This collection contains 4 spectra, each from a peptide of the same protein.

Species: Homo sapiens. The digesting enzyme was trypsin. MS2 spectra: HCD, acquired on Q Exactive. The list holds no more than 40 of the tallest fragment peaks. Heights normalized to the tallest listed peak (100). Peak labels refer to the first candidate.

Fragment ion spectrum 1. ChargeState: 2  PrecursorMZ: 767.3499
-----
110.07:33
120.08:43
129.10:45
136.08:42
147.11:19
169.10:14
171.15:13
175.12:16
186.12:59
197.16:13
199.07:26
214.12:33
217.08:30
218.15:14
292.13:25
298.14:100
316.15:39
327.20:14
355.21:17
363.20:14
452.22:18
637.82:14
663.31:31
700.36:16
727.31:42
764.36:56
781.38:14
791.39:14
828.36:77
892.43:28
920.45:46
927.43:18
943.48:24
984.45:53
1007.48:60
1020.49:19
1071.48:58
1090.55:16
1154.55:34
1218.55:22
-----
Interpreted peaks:
y1 +K	147.11
y2 +A	218.15
y4 +SM[Oxidation]	452.22
y7 +GAM[Oxidation]	727.31
y8 +T	828.36
y9 +V	927.43
y10 +G	984.45
y11 +S	1071.48
y12 +F	1218.55
b2 +DT	217.08
b3 +V	316.15
y1-H2O	129.10
y7-CH4SO	663.31
y8-CH4SO	764.36
y10-CH4SO	920.45
y11-CH4SO	1007.48
y12-CH4SO	1154.55
b2-H2O	199.07
b3-H2O	298.14
FSG internal	292.13
Imm-F	120.08
Peptide: DTVFSGVTGAM[Oxidation]SM[Oxidation]AK
Match confidence: 0.99

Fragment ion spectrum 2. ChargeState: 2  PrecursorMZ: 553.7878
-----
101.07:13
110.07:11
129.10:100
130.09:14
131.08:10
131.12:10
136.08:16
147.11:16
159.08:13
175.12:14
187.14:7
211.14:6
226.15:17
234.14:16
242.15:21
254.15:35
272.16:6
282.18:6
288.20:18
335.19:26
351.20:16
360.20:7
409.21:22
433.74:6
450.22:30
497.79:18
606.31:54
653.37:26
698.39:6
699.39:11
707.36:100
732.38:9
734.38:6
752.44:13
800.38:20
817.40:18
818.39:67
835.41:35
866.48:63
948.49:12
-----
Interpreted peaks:
y1 +K	147.11
y2 +S	234.14
y3 +T	335.19
y4 +D	450.22
y6 +GV	606.31
y7 +T	707.36
y8 +Q	835.41
y9 +I	948.49
b2 +GT	159.08
b3 +I	272.16
y1-H2O	129.10
y1-NH3	130.09
y8-H2O	817.40
y8-NH3	818.39
y8-H2O^2+	409.21
b3-H2O	254.15
a2	131.08
IQ internal	242.15
Imm-Q	101.07
Peptide: GTIQTGVDTSK
Match confidence: 0.99

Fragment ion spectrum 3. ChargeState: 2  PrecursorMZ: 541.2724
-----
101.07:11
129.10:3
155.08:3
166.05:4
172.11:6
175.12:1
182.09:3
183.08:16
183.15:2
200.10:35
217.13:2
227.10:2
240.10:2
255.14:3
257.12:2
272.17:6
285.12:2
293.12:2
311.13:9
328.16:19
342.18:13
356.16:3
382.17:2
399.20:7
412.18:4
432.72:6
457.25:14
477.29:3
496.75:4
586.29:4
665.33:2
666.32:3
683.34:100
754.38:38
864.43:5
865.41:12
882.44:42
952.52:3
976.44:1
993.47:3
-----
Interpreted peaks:
y1 +R	175.12
y2 +P	272.17
y4 +GQ	457.25
y5 +E	586.29
y6 +P	683.34
y6^2+	342.18
y7 +A	754.38
y8 +Q	882.44
b2 +AQ	200.10
b3 +Q	328.16
b4 +A	399.20
y2-NH3	255.14
y6-H2O	665.33
y6-NH3	666.32
y8-H2O	864.43
y8-NH3	865.41
y8-H2O^2+	432.72
y9-NH3	993.47
y9-H2O^2+	496.75
b2-H2O	182.09
b2-NH3	183.08
b3-NH3	311.13
b4-NH3	382.17
a2	172.11
PE internal	227.10
QQ internal	257.12
PEGQ internal	412.18
Imm-Q	101.07
Peptide: AQQAPEGQPR
Match confidence: 0.99

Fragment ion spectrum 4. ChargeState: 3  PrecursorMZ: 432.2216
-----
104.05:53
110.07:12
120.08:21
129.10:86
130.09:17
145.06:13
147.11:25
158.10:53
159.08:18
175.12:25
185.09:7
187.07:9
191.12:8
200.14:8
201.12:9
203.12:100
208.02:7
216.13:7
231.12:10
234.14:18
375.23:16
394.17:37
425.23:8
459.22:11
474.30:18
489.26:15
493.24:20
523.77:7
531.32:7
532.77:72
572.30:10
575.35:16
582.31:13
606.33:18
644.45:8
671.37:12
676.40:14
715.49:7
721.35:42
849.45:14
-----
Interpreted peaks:
y1 +K	147.11
y2 +S	234.14
y3 +C[Carbamidomethyl]	394.17
y4 +V	493.24
y5 +L	606.33
y6 +D	721.35
y7 +K	849.45
y7^2+	425.23
y9^2+ +GA	489.26
y10^2+ +S	532.77
y11^2+ +V	582.31
b2 +MV	231.12
y1-H2O	129.10
y1-NH3	130.09
y2-H2O	216.13
y10-H2O^2+	523.77
a2	203.12
SG internal	145.06
AK internal	200.14
Imm-M	104.05
Peptide: MVSGAKDLVC[Carbamidomethyl]SK
Match confidence: 0.99

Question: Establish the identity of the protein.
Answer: Perilipin-4 (PLIN4, Q96Q06).

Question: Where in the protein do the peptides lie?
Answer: MVSGAKDLVCSK (87-98), GTIQTGVDTSK (284-294), DTVFSGVTGAMSMAK (995-1009), AQQAPEGQPR (1238-1247).

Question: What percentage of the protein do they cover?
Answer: Covered residues: 48/1371 (4%).